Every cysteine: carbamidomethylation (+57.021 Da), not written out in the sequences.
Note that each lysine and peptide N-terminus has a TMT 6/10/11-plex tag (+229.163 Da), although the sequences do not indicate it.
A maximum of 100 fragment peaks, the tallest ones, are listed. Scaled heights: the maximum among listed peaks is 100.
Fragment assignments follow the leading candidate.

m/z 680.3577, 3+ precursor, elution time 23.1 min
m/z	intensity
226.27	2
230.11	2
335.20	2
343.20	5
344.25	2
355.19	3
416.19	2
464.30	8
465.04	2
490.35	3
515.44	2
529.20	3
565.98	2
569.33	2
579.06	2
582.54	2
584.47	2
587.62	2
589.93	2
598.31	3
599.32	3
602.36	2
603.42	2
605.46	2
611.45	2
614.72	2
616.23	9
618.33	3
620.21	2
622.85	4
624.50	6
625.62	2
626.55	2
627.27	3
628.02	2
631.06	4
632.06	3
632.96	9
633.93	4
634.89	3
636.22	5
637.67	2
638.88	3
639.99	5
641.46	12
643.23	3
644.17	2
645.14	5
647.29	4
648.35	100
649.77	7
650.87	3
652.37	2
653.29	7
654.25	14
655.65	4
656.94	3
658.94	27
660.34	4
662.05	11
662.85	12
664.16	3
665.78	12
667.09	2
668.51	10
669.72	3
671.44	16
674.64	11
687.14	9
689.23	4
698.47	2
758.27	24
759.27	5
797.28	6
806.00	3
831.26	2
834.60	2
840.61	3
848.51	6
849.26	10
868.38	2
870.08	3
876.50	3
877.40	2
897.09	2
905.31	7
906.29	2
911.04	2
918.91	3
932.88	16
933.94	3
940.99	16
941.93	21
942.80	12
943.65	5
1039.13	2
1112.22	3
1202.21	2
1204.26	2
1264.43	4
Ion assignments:
| m/z | ion |
|---|---|
| 343.20 | y3+ +PAR |
| 641.46 | y11++ |
| 848.51 | y17++ |
| 616.23 | b6+ |
| 687.14 | b7+ +A |
| 758.27 | b8+ +A |
| 849.26 | b16++ |
| 932.88 | b18++ +PA |
| 598.31 | b6-H2O+ |
| 674.64 | precursor-H2O+++ |
| 759.27 | b8+ M+1 |
Matches:
- GGGGGTAAPQELNNSRPAR (near certain)
Explained intensity: 18%
Cleavages seen: 6 of 18
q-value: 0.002
Species: Homo sapiens
Order not fixed by the main ion series: G1-G2, G3-T6, P9-R16, P17-A18

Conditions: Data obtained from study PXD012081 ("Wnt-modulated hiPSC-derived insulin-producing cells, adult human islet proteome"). Species sampled: Homo sapiens. The sample: run type: fraction series; material: hiPSC-derived pancreatic endocrine cells and adult pancreatic islets (mixed in TMT pool); extract: basic pH reversed-phase peptide fraction. The proteins were cleaved with trypsin. For these measurements the instrument was Orbitrap Fusion and fragmentation was done by CID. Fragment masses are of low resolution, good to about 0.5 m/z.